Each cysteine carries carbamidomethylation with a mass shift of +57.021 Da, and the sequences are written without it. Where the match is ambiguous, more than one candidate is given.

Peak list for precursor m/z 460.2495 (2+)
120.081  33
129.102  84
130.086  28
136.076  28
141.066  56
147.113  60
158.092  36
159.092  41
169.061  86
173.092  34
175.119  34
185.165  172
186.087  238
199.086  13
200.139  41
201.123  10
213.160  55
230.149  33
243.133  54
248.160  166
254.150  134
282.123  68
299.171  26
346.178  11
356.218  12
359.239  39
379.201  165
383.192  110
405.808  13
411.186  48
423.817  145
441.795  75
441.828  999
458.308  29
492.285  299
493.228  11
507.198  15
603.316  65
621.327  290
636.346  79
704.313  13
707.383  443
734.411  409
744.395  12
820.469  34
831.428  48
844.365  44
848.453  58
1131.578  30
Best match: ANLEIMTK
Confidence: secure, 99%
Could also be: none in contention
Modified residues: none
Molecular formula: C39H70N10O13S
Calculated monoisotopic mass: 918.4845 Da
Precursor mass error: -0.0 ppm
Intensity explained: 44%
Bond coverage: 7 of 7
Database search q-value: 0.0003
Taxon: Homo sapiens
Measured neutral mass: 918.484 Da
Peak identities: 129.102 is y1-18 | 130.086 is y1-17 | 147.113 is y1 | 158.092 is a2 | 169.061 is b2-17 | 186.087 is b2 | 230.149 is y2-18 | 243.133 is int LE | 248.160 is y2 | 299.171 is b3 | 346.178 is int IMT | 356.218 is int LEI | 379.201 is y3 | 411.186 is b4-17 | 492.285 is y4 | 603.316 is y5-18 | 621.327 is y5 | 734.411 is y6 | 831.428 is y7-17 | 848.453 is y7

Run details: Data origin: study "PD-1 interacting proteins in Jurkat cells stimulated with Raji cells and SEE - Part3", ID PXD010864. Sample: Homo sapiens. Experimental condition: strain: Jurkat T cells with Raji B cells; material: cell lysate; extract: Strep-Tactin affinity purification of PD-1 complexes. Digestion: trypsin. The spectra were recorded on Orbitrap Fusion Lumos. The software merged each recognised isotope cluster into one peak at charge 1.